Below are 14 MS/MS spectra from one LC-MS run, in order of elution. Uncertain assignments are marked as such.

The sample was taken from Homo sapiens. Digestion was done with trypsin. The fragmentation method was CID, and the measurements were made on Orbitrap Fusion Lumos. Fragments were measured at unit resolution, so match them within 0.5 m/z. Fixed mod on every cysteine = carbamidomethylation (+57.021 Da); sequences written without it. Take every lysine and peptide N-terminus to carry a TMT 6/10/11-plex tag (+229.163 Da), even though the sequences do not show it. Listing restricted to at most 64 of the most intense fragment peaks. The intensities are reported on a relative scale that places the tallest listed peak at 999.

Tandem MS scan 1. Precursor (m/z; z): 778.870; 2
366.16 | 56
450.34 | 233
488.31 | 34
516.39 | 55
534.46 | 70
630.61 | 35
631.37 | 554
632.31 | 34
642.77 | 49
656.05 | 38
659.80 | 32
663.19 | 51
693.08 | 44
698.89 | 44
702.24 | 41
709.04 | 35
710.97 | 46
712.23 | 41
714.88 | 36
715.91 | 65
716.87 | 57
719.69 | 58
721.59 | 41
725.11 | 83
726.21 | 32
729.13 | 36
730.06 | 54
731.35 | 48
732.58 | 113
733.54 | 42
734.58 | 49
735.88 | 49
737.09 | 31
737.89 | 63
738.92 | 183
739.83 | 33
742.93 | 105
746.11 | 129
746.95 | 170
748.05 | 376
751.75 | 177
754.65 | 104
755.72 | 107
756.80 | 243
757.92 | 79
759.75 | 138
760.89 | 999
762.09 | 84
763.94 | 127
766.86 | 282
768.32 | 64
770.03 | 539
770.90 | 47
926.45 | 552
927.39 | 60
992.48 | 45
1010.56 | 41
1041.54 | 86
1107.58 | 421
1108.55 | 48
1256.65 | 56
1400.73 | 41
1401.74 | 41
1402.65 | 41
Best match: ASQNTSSSN(deam)SSTR, 95%
Formula: C56[13C]4H102N19[15N]O28
Theoretical neutral mass: 1555.7277 Da
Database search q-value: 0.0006
Protein match: Zinc finger RNA-binding protein (ZFR, Q96KR1)
Residues: 364-376
Fragment annotation: {"450.34": "y4", "488.31": "a3", "516.39": "b3", "731.35": "b5", "770.03": "parent-H2O(2+)", "992.48": "b8", "1041.54": "y10", "1107.58": "b9", "1108.55": "b9 isotope", "1256.65": "y12"}

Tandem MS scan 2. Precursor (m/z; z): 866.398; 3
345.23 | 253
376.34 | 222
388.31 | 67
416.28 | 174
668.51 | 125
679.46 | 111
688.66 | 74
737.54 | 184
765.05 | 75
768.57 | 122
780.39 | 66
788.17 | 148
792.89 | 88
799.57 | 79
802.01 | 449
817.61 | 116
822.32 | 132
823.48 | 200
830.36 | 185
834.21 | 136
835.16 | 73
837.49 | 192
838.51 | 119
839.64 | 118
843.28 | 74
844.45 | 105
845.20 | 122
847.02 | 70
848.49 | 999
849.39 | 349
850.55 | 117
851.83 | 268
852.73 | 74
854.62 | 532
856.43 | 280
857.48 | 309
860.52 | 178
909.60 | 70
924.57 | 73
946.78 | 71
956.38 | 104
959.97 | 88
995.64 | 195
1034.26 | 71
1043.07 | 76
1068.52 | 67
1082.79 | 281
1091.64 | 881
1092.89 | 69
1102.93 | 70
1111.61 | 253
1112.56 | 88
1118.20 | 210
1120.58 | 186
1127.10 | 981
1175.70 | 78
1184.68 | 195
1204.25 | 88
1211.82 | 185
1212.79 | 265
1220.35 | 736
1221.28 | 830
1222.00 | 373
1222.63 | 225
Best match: DAPSSSSSNSTSNEASGTSSEK with a sodium ion in place of a proton (+21.982 Da); the site is not settled, 90%
Protein match: Zinc finger and BTB domain-containing protein 11 (ZBTB11, O95625)
Residues: 623-644
Fragment annotation: {"345.23": "b1", "376.34": "y1", "388.31": "a2", "416.28": "b2", "679.46": "y4", "768.57": "y13(2+)", "780.39": "y5", "792.89": "b14-H2O(2+)", "802.01": "b14(2+)", "837.49": "y6", "838.51": "y6 isotope", "909.60": "b17(2+)", "924.57": "y7", "956.38": "y17(2+)", "959.97": "b18(2+)", "995.64": "y8", "1043.07": "y19(2+)", "1091.64": "y20(2+)", "1111.61": "b21(2+)", "1118.20": "y21-H2O(2+)", "1127.10": "y21(2+)"}

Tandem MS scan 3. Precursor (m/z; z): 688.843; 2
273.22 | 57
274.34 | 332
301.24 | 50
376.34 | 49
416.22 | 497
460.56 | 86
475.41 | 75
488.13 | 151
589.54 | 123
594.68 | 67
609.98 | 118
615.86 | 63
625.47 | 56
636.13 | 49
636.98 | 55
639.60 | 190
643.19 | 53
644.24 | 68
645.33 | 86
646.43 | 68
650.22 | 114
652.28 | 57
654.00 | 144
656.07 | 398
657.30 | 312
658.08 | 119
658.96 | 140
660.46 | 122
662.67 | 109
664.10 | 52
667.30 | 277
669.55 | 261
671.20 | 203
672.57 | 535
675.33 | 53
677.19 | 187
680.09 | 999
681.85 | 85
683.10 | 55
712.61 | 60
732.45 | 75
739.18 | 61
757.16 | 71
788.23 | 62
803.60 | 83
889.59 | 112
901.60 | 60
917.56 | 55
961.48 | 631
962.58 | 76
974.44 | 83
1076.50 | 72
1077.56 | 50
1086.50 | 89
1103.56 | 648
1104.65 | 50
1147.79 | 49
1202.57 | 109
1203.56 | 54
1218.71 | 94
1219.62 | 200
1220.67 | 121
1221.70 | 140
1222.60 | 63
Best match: AN(deam)GCVANGEVR, 99%
Formula: C52[13C]4H94N17[15N]O20S
Theoretical neutral mass: 1375.6717 Da
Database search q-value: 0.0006
Protein match: Serine palmitoyltransferase 2 (SPTLC2, O15270)
Residues: 16-26
Fragment annotation: {"273.22": "a1", "274.34": "y2", "301.24": "b1", "416.22": "b2", "645.33": "y6", "680.09": "parent-H2O(2+)", "732.45": "b5", "803.60": "b6", "917.56": "b7", "961.48": "y9", "962.58": "y9 isotope", "974.44": "b8", "1076.50": "y10", "1077.56": "y10 isotope", "1086.50": "b9-NH3", "1103.56": "b9", "1104.65": "b9 isotope", "1202.57": "b10", "1203.56": "b10 isotope"}

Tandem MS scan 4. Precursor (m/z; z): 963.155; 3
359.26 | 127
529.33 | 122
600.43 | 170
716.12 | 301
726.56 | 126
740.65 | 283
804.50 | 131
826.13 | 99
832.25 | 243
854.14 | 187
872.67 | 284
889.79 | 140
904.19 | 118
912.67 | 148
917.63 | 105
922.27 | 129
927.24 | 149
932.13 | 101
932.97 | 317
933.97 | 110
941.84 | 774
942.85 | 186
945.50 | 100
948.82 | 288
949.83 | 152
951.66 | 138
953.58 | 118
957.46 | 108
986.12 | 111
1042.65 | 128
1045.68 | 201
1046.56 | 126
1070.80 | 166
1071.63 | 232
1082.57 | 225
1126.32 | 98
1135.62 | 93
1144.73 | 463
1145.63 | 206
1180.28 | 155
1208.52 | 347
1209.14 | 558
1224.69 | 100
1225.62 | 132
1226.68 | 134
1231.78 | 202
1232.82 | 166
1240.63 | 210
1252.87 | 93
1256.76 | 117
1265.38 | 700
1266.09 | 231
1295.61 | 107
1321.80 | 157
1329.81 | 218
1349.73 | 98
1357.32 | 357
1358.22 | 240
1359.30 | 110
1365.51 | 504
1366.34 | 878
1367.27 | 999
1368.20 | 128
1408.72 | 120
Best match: ELGAFGLQVPSELGGVGLCNTQYAR and a sodium ion in place of a proton (+21.982 Da), position not fixed by the fragments, 90%
Protein match: Very long-chain specific acyl-CoA dehydrogenase, mitochondrial (ACADVL, P49748)
Residues: 138-162
Fragment annotation: {"359.26": "b1", "529.33": "b3", "600.43": "b4", "740.65": "b12(2+)", "804.50": "b6", "854.14": "b15(2+)", "872.67": "y16(2+)", "917.63": "b7", "922.27": "y17(2+)", "932.13": "b17(2+)", "957.46": "parent-H2O(3+)", "986.12": "y18(2+)", "1042.65": "y19(2+)", "1045.68": "b8", "1046.56": "b8 isotope", "1082.57": "y9", "1144.73": "b9 or y21(2+)", "1180.28": "y22(2+)", "1208.52": "y23(2+)", "1224.69": "b10-NH3", "1265.38": "y24(2+)", "1295.61": "y12", "1321.80": "b23(2+)", "1357.32": "b24(2+)", "1408.72": "y13"}

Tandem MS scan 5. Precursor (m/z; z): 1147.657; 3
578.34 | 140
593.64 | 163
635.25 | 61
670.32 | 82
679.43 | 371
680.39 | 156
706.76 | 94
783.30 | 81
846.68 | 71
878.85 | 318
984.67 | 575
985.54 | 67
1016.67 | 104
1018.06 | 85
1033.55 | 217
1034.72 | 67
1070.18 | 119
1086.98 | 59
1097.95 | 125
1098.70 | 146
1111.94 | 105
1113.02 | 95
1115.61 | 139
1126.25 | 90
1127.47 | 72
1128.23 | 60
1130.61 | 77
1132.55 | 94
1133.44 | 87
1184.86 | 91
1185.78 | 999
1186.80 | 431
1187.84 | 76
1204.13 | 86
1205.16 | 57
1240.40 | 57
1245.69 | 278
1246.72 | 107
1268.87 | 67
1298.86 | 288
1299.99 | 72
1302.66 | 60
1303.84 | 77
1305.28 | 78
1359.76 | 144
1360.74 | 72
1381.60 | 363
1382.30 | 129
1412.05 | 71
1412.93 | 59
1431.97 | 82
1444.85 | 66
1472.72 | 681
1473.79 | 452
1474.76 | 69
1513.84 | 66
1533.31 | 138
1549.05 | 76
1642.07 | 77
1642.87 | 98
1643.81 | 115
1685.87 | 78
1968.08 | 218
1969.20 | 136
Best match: NAYTPQEIVGGIPDSEQLLPELLKK with an M+1 precursor, 85%
Formula: C148[13C]12H262N33[15N]3O46
Theoretical neutral mass: 3438.9583 Da
Protein match: N-acetylgalactosamine-6-sulfatase (GALNS, P34059)
Residues: 106-130
Fragment annotation: {"578.34": "b3", "593.64": "y6(2+)", "679.43": "b4", "680.39": "b4 isotope", "706.76": "y8(2+)", "846.68": "y3", "878.85": "y11(2+)", "984.67": "y13(2+)", "1033.55": "b7", "1034.72": "b7 isotope", "1097.95": "y16(2+)", "1185.78": "y6", "1186.80": "y6 isotope", "1204.13": "y18(2+)", "1245.69": "b9", "1246.72": "b9 isotope", "1268.87": "y19(2+)", "1298.86": "y7", "1299.99": "y7 isotope", "1302.66": "b10", "1359.76": "b11", "1360.74": "b11 isotope", "1381.60": "y21(2+)", "1412.05": "y8", "1412.93": "y8 isotope", "1431.97": "y22(2+)", "1472.72": "b12", "1473.79": "b12 isotope", "1513.84": "y23(2+)", "1533.31": "b24(2+)", "1549.05": "y24(2+)", "1968.08": "y13", "1969.20": "y13 isotope"}

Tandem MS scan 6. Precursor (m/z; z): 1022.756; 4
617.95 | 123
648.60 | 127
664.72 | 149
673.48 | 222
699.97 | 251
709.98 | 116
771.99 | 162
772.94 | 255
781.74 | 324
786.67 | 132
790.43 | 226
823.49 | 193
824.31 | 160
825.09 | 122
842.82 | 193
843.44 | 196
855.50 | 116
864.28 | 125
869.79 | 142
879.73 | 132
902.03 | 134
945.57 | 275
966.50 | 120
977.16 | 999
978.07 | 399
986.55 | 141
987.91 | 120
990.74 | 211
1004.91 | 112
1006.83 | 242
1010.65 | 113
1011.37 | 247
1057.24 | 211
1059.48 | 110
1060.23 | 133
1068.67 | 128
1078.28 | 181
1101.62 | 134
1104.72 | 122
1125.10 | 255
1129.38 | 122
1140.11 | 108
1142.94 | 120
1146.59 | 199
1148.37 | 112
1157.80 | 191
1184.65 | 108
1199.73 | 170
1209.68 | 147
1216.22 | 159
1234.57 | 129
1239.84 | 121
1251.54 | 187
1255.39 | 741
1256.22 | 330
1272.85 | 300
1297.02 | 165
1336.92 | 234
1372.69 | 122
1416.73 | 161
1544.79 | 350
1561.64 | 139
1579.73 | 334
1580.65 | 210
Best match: SN(deam)GLGPVMSGNTAYPVISCPPLTPDWGVQDVWSSLR, 80%
Fragment annotation: {"772.94": "y13(2+)", "823.49": "y14(2+)", "855.50": "b7", "977.16": "y17(2+)", "986.55": "b8", "1057.24": "y18(2+)", "1068.67": "b19(2+)", "1146.59": "y10", "1255.39": "y22(2+)", "1272.85": "b23(2+)", "1336.92": "y23(2+)", "1416.73": "b13", "1544.79": "y13", "1579.73": "b14", "1580.65": "b14 isotope"}

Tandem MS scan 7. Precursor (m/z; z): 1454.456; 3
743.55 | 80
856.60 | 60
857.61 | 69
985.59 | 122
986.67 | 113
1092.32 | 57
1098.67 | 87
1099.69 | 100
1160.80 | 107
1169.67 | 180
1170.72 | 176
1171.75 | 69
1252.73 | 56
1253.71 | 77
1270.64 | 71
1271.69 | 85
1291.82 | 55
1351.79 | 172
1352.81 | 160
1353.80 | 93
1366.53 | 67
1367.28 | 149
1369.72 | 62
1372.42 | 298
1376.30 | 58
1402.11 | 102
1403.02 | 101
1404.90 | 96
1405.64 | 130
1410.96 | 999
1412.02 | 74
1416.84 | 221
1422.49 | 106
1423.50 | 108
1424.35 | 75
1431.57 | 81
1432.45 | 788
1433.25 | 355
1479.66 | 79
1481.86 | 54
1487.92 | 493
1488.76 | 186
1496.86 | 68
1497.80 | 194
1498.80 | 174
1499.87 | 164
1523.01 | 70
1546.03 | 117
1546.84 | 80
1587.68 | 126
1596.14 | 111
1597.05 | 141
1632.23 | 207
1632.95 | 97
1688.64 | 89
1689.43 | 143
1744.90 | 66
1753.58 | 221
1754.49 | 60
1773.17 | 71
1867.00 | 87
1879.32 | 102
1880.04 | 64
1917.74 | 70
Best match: LNATNIELATVQPGQN(deam)FHMFTKEELEEVIKDI with an M+1 precursor, 45%; LNATNIELATVQPGQNFHMFTKEELEEVIKDI with an M+2 precursor, 30%; LNATNIELATVQPGQ(deam)NFHMFTKEELEEVIKDI with an M+1 precursor, 10%
Protein match: Proteasome subunit alpha type-5 (PSMA5, P28066)
Residues: 210-241
Fragment annotation, assuming the first: {"743.55": "b5", "856.60": "b6", "985.59": "b7", "1098.67": "b8", "1169.67": "b9", "1252.73": "b10-H2O", "1253.71": "b10-NH3", "1351.79": "b11-H2O", "1369.72": "b11", "1372.42": "b30(3+)", "1432.45": "y20(2+)", "1497.80": "b12", "1498.80": "b12 isotope", "1523.01": "b23(2+)", "1546.03": "y22(2+)", "1587.68": "b24(2+) or y23-H2O(2+)", "1596.14": "y23(2+)", "1632.23": "y24(2+)", "1688.64": "y25(2+)", "1773.17": "b27(2+)", "1879.32": "b29(2+)"}

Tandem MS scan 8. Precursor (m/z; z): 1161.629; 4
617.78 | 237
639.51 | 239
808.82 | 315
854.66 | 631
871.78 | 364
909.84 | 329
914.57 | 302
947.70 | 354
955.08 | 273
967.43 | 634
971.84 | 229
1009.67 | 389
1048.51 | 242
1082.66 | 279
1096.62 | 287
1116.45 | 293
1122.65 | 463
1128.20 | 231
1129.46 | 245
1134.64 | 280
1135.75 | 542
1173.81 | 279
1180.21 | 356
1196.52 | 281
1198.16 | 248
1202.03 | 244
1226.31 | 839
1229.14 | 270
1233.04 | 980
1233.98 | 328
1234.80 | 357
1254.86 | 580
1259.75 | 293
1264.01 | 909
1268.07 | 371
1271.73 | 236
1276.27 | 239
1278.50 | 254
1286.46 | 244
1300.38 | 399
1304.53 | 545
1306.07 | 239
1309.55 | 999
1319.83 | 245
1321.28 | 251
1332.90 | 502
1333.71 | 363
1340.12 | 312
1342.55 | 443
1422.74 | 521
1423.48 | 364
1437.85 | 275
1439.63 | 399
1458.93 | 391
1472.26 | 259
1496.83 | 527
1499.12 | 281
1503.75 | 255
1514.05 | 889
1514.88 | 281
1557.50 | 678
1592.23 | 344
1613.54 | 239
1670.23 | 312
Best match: VVAEGFDSANGINISPDDKYIYVADILAHEIHVLEK with an M+1 precursor, 95%; VVAEGFDSAN(deam)GINISPDDKYIYVADILAHEIHVLEK, 5%
Formula: C203[13C]12H336N47[15N]3O63
Theoretical neutral mass: 4641.4939 Da
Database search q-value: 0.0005
Protein match: Serum paraoxonase/arylesterase 2 (PON2, Q15165)
Residues: 214-249
Fragment annotation, assuming the first: {"909.84": "y19(3+)", "967.43": "y6", "1009.67": "y22(3+)", "1096.62": "y7", "1128.20": "y17(2+)", "1180.21": "y27(3+)", "1276.27": "b20(2+)", "1286.46": "y9-H2O", "1304.53": "y9", "1309.55": "b32(3+)", "1332.90": "b21(2+)", "1342.55": "b33(3+)", "1499.12": "b24(2+)", "1503.75": "b13", "1514.05": "y22(2+)", "1613.54": "b26(2+)", "1670.23": "b27(2+)"}

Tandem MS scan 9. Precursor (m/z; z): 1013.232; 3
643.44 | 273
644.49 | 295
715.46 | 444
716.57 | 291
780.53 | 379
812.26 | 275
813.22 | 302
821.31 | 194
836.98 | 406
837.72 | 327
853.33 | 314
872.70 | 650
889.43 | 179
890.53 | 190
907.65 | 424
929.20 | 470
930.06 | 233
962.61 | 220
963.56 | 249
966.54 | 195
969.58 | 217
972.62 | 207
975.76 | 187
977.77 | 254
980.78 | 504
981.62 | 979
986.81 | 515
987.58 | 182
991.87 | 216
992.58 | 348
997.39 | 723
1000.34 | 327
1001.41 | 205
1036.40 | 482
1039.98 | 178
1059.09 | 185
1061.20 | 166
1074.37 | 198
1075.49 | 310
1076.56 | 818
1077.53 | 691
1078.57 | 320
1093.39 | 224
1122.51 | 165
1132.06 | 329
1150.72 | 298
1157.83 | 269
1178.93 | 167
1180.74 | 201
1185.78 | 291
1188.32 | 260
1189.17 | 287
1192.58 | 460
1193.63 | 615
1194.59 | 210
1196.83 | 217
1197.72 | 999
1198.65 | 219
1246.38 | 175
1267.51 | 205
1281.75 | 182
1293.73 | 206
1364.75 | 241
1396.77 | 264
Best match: MKELEENLNIAIDVIDAYQK with an M+1 precursor, 85%
Formula: C127[13C]12H229N28[15N]3O41S
Theoretical neutral mass: 3035.6822 Da
Protein match: Ataxin-10 (ATXN10, Q9UBB4)
Residues: 190-209
Fragment annotation: {"780.53": "b9(2+)", "836.98": "b10(2+)", "853.33": "y5 or y13(2+)", "872.70": "b11(2+)", "929.20": "b12(2+)", "966.54": "y6", "977.77": "b13-H2O(2+)", "986.81": "b13(2+)", "1036.40": "b14(2+)", "1180.74": "y8", "1185.78": "b17(2+)", "1267.51": "b18(2+)", "1293.73": "y9", "1364.75": "y10"}

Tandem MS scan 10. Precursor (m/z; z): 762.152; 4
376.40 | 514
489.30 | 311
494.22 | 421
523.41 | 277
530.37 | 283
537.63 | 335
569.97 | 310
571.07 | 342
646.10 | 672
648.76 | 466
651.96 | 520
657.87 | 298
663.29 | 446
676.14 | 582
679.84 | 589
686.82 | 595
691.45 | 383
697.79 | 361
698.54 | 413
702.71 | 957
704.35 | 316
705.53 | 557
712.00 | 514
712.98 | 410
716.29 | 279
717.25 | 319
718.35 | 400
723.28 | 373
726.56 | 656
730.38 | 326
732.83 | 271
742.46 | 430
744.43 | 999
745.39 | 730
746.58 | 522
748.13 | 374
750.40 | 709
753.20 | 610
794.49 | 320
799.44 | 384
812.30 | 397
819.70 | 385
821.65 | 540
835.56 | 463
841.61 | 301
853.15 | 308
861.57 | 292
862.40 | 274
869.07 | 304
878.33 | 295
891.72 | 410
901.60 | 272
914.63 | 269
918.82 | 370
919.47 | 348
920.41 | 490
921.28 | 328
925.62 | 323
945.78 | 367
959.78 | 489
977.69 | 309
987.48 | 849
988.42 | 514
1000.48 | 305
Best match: EFGAGPLFNQILPLLMSPTLEDQER with an M+1 precursor, 75%; EFGAGPLFN(deam)QILPLLMSPTLEDQER, 5%
Fragment annotation, assuming the first: {"676.14": "y5", "691.45": "b5", "716.29": "y12(2+)", "821.65": "y14(2+)", "878.33": "y15(2+)", "901.60": "b7", "987.48": "y8", "988.42": "y8 isotope"}

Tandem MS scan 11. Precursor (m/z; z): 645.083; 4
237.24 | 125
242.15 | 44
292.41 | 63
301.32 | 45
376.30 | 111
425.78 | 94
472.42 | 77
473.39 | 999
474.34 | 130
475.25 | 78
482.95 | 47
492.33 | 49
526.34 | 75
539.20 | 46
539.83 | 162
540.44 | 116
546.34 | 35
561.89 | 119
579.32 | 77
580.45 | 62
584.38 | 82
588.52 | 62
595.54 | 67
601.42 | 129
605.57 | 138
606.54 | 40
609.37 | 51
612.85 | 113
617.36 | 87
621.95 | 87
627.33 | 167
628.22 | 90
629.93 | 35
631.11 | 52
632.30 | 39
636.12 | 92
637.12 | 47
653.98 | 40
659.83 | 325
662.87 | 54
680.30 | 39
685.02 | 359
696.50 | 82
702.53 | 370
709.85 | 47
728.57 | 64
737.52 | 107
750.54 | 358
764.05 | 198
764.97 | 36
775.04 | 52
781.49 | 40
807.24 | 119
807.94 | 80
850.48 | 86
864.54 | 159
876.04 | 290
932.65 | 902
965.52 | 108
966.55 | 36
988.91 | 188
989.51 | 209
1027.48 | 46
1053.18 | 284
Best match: MFTAGIDLMDMASDILQPK + a sodium ion in place of a proton (+21.982 Da) (site open), 90%
Protein match: Delta(3,5)-Delta(2,4)-dienoyl-CoA isomerase, mitochondrial (ECH1, Q13011)
Residues: 113-131
Fragment annotation: {"237.24": "y2(2+)", "301.32": "y3(2+)", "376.30": "y1", "425.78": "b6(2+)", "473.39": "y2", "474.34": "y2 isotope", "482.95": "y6(2+)", "526.34": "y7(2+)", "539.83": "b8(2+)", "561.89": "y8(2+)", "584.38": "y3-NH3", "601.42": "y3", "605.57": "b9(2+)", "609.37": "b3", "627.33": "y9(2+)", "653.98": "b10-H2O(2+)", "662.87": "b10(2+)", "680.30": "b4", "685.02": "y10(2+)", "696.50": "y4-H2O", "728.57": "b11(2+)", "737.52": "b5", "750.54": "y11(2+)", "764.05": "b12(2+)", "807.24": "y12(2+) or b13(2+)", "850.48": "b6", "864.54": "y13(2+)", "876.04": "b14(2+)", "932.65": "b15(2+)", "965.52": "b7", "966.55": "b7 isotope", "988.91": "b16(2+)", "1053.18": "b17(2+)"}

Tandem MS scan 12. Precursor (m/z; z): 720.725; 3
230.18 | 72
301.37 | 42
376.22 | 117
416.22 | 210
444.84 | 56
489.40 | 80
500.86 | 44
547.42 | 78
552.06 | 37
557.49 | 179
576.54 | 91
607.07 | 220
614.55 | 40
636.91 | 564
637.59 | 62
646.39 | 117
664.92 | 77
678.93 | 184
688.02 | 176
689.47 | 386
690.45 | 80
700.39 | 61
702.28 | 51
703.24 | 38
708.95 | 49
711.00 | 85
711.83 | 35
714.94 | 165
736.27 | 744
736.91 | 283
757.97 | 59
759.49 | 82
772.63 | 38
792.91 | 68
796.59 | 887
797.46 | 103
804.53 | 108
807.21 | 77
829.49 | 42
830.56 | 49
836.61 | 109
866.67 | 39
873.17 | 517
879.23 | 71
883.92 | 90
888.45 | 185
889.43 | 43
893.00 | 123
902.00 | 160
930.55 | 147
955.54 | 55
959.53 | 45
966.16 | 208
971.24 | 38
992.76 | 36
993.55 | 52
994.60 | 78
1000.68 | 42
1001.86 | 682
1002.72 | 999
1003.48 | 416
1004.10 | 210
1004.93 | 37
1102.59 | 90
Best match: ADMVIEAVFEDLSLK plus a sodium ion in place of a proton (+21.982 Da), site not determined, 90%
Protein match: Trifunctional enzyme subunit alpha, mitochondrial (HADHA, P40939)
Residues: 441-455
Fragment annotation: {"376.22": "y1", "416.22": "b2", "489.40": "y2", "547.42": "b3", "636.91": "y9(2+)", "646.39": "b4", "678.93": "b10(2+)", "689.47": "y4", "690.45": "y4 isotope", "714.94": "parent-H2O(3+)", "736.27": "b11(2+)", "757.97": "y11(2+)", "759.49": "b5", "792.91": "b12(2+)", "804.53": "y5", "836.61": "b13(2+)", "873.17": "y13(2+)", "883.92": "b14-H2O(2+)", "888.45": "b6", "889.43": "b6 isotope", "893.00": "b14(2+)", "930.55": "y14(2+)", "955.54": "y6", "959.53": "b7", "1102.59": "y7"}

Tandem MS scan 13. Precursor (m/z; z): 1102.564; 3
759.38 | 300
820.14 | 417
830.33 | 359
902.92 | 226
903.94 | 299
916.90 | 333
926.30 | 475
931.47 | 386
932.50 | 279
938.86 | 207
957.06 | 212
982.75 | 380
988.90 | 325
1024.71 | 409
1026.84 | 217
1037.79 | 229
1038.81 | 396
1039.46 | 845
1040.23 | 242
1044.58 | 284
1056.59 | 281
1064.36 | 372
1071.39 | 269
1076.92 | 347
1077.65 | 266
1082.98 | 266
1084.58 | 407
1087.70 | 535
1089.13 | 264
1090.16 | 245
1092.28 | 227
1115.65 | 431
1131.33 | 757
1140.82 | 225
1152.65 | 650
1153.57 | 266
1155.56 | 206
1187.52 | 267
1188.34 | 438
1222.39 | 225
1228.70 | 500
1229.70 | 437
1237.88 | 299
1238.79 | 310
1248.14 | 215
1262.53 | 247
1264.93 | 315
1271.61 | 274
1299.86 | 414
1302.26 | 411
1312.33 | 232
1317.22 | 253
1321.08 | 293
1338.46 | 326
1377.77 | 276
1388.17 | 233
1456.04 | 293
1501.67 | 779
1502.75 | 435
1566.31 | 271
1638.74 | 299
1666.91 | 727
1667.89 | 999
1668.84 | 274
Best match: SLLEMYADFMAHPDLLLAITAGATPEER with an M+1 precursor, 99%
Formula: C145[13C]4H235N34[15N]O45S2
Theoretical neutral mass: 3303.6722 Da
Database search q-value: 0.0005
Protein match: Oxysterol-binding protein-related protein 10 (OSBPL10, Q9BXB5)
Residues: 427-454
Fragment annotation: {"759.38": "y7", "820.14": "b12(2+)", "830.33": "y8", "902.92": "y17(2+)", "926.30": "b14(2+)", "931.47": "y9", "932.50": "y9 isotope", "982.75": "b15(2+)", "1039.46": "b16(2+)", "1044.58": "y10", "1076.92": "y20(2+)", "1115.65": "y11", "1131.33": "b18(2+)", "1152.65": "b8", "1153.57": "b8 isotope", "1187.52": "b19(2+)", "1228.70": "y12", "1229.70": "y12 isotope", "1302.26": "b22(2+)", "1317.22": "y24(2+)", "1388.17": "b24(2+)", "1501.67": "b11 or b26(2+)", "1638.74": "b12", "1666.91": "y16"}

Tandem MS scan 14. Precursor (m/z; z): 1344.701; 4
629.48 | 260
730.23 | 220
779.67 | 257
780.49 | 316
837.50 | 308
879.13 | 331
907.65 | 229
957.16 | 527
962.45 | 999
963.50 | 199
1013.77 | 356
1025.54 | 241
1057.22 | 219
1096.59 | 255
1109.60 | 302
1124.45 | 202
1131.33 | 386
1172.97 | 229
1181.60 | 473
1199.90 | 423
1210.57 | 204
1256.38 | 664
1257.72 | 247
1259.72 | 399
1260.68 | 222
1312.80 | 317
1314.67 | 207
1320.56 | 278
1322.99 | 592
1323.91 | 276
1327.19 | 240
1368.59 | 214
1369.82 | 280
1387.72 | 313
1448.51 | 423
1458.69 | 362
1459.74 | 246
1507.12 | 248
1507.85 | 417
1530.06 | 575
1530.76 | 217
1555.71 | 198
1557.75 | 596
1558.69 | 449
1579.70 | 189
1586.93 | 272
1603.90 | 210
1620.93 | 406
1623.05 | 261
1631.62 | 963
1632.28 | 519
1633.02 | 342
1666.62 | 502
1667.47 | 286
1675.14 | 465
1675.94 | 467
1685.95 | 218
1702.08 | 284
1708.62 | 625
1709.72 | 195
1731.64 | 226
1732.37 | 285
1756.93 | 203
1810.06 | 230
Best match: unknown